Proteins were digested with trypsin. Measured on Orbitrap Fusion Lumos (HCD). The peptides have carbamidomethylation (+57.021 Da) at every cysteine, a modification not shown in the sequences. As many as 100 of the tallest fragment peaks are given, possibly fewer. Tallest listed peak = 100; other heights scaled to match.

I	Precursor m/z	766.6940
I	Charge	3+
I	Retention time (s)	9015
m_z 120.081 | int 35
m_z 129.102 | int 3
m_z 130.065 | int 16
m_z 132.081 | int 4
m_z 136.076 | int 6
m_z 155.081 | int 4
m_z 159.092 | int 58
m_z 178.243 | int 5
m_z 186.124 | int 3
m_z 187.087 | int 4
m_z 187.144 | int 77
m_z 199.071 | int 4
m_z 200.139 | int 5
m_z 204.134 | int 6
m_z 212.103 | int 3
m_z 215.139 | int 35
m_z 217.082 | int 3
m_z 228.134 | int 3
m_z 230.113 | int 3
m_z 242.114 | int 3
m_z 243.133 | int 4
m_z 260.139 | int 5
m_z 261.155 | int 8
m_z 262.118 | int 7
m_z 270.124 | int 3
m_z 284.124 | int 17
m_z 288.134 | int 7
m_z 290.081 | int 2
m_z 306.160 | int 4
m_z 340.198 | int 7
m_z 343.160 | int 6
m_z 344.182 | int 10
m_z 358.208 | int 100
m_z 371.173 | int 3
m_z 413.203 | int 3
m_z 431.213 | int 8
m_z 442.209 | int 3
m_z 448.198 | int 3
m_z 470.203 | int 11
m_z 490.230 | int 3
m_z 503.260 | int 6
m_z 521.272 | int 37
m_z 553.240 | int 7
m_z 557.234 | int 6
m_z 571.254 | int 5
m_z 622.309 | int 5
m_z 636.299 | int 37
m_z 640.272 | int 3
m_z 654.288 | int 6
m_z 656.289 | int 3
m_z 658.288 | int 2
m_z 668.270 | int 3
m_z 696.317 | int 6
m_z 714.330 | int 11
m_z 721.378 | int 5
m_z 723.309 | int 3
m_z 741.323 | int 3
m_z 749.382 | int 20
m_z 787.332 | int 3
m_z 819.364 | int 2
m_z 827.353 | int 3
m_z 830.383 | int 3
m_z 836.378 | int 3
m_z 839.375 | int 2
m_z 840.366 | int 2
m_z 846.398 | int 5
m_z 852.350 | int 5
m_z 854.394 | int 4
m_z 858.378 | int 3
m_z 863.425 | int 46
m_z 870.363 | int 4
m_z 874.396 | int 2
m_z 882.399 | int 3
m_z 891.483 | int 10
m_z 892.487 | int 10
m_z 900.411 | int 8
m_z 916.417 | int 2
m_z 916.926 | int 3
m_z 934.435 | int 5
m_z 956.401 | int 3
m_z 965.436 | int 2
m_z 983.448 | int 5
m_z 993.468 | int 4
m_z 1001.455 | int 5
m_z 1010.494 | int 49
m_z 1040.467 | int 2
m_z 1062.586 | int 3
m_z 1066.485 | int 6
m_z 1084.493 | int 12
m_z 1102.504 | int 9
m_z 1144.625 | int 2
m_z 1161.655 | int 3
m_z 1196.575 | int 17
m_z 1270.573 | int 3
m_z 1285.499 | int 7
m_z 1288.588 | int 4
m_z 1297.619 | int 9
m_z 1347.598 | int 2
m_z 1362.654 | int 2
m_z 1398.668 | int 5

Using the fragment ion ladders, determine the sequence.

Precursor at m/z 766.6940 and 3+, hence neutral mass 2297.060 Da.

Here is the y series, read from the C-terminus and starting from water plus a proton (19.018):
y2 204.134: +185.116 = a gap, perhaps G + K
y3 261.155: +57.021 = G
y4 358.208: +97.053 = P
y5 521.272: +163.064 = Y
y6 636.299: +115.027 = D
y7 749.382: +113.083 = L/I
y8 863.425: +114.043 = N
y9 1010.494: +147.069 = F
y10 1196.575: +186.081 = W
y11 1297.619: +101.044 = T
y12 1398.668: +101.049 = T
From the last y ion to the intact peptide (MH+): 899.40 = a stretch of undetermined residues

b series from the N-terminal end, starting value H+ (1.007):
b2 215.139: +214.132 = a gap, perhaps L/I + T
b3 344.182: +129.043 = E
b4 431.213: +87.031 = S
b? 714.330: +283.117 = a gap, perhaps P + W
b? 900.411: +186.081 = W
b? 1001.455: +101.044 = T
b? 1102.504: +101.049 = T
b? 1288.588: +186.084 = W

These singly charged ions give only part of the sequence: <214.132>ES<283.117>WTTWFNLDYPG<185.116>. Each L may be isoleucine.

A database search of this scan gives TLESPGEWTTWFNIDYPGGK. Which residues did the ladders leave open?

The gap of 214.132 is TL, calculated 214.132.
The gap of 283.117 is PGE, calculated 283.117.
The gap of 185.116 is GK, calculated 185.116.
Its calculated mass is 2297.064 Da, and the precursor gives 2297.060.

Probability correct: 0.99
Labelled peaks: 120.081 is F immonium, 129.102 is y1-H2O, 136.076 is Y immonium, 155.081 is int. PG, 159.092 is W immonium, 186.124 is y2-H2O, 187.144 is a2, 199.071 is int. ES-H2O, 200.139 is int. NI-CO, 204.134 is y2, 212.103 is int. PGG, 215.139 is b2, 217.082 is int. ES, 228.134 is int. NI, 242.114 is int. SPG, 243.133 is int. LE, 260.139 is int. WT-CO, 261.155 is y3, 262.118 is int. FN, 270.124 is int. WT-H2O, 284.124 is int. PGE, 288.134 is int. WT, 340.198 is y4-H2O, 343.160 is int. NID, 344.182 is b3, 358.208 is y4, 413.203 is b4-H2O, 431.213 is b4, 448.198 is int. WFN, 470.203 is int. PGEW, 490.230 is int. FNID, 521.272 is y5, 571.254 is int. PGEWT, 636.299 is y6, 696.317 is b7-H2O, 714.330 is b7, 749.382 is y7, 846.398 is y8-NH3, 863.425 is y8, 882.399 is b8-H2O, 900.411 is b8, 934.435 is y16++, 983.448 is b9-H2O, 993.468 is y9-NH3, 1001.455 is b9, 1010.494 is y9, 1084.493 is b10-H2O, 1102.504 is b10, 1196.575 is y10, 1270.573 is b11-H2O, 1288.588 is b11, 1297.619 is y11, 1398.668 is y12